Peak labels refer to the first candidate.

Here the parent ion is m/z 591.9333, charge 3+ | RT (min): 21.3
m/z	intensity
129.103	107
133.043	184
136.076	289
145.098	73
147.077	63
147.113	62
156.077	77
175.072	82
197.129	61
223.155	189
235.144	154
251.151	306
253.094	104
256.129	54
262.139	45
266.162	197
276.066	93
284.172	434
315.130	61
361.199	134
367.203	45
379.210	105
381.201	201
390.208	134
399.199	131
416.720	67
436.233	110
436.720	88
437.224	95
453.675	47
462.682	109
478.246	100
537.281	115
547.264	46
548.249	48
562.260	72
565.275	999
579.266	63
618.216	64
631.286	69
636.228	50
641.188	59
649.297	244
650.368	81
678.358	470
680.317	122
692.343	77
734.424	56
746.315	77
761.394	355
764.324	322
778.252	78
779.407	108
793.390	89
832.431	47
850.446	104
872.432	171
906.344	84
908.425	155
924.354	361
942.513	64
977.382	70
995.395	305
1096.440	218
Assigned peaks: 147.113 y1; 284.172 y2; 399.199 y3; 562.260 y4; 649.297 y5; 764.324 y6; 924.354 y7; 462.682 y7^2+; 995.395 y8; 1096.440 y9; 251.151 b2; 379.210 b3; 436.233 b4; 565.275 b5; 678.358 b6; 779.407 b7; 390.208 b7^2+; 850.446 b8; 129.103 y1-18; 266.162 y2-18; 631.286 y5-18; 746.315 y6-18; 906.344 y7-18; 453.675 y7-18^2+; 977.382 y8-18; 361.199 b3-18; 547.264 b5-18; 548.249 b5-17; 761.394 b7-18; 381.201 b7-18^2+; 832.431 b8-18; 416.720 b8-18^2+; 223.155 a2; 537.281 a5; 650.368 a6; 253.094 int DH; 276.066 int C(+57.02)D; 315.130 int QGE; 133.043 immonium C(cam); 136.076 immonium Y
Candidates, best first:
  HLQGEITAC(+57.02)DSYDHK (prob. 0.99)
Mods: carbamidomethylation on C9 | Theoretical neutral mass: 1772.7788 Da | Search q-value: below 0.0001 | Taxon: Gibberella zeae

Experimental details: organism=Fusarium graminearum. Recorded for this sample: extract: stress granule-enriched fraction. Digest: trypsin. Instrument: Q Exactive.